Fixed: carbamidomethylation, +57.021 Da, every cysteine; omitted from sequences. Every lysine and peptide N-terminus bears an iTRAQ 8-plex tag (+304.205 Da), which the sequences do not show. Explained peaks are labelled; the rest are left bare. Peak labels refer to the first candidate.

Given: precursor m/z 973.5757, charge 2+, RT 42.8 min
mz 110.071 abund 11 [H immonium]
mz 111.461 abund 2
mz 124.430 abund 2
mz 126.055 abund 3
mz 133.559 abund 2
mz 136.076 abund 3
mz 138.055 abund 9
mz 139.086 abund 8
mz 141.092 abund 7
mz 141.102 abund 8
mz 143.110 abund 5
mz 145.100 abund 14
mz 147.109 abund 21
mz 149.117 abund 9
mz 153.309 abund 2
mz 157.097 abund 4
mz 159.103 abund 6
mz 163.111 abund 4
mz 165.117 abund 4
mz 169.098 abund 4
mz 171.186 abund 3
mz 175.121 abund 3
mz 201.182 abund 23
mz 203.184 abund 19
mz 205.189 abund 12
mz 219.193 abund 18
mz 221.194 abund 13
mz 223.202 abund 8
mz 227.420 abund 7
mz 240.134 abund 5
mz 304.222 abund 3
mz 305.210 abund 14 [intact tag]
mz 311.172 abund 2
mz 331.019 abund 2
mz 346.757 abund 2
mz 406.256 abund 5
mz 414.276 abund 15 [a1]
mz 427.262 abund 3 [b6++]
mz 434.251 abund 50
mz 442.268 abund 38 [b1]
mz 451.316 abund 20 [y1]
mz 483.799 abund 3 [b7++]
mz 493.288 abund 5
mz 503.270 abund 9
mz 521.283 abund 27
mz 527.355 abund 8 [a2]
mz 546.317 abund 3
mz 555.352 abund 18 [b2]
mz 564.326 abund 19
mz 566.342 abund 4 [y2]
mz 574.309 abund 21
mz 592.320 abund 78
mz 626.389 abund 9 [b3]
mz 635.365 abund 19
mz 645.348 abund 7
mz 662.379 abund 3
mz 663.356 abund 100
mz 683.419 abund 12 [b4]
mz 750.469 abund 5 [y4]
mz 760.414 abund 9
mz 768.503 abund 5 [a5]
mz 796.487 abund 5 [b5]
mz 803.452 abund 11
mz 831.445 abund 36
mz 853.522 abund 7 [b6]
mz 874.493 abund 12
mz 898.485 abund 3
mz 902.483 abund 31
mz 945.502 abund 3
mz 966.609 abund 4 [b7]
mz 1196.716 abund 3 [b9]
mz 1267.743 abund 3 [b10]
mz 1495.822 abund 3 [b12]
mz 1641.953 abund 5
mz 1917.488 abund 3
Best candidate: HLAGLGLTEAIDK
P(correct): 0.99
Not ruled out: none found
Chemical formula: C73[13C]14H148N22[15N]2O25 | Theoretical neutral mass: 1945.1458 Da | Precursor mass error: -4.6 ppm | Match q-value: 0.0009 | Precursor neutral mass: 1945.137 Da | Order not fixed by the main ion series: T8-E9

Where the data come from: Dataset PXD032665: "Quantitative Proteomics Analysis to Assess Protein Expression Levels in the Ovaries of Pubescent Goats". Organism: Capra hircus. Sample details: strain: Anhui white goat; material: ovary; itraq mix: prepubertal and pubertal ovaries. Digestion: trypsin. These spectra were measured on Q Exactive HF.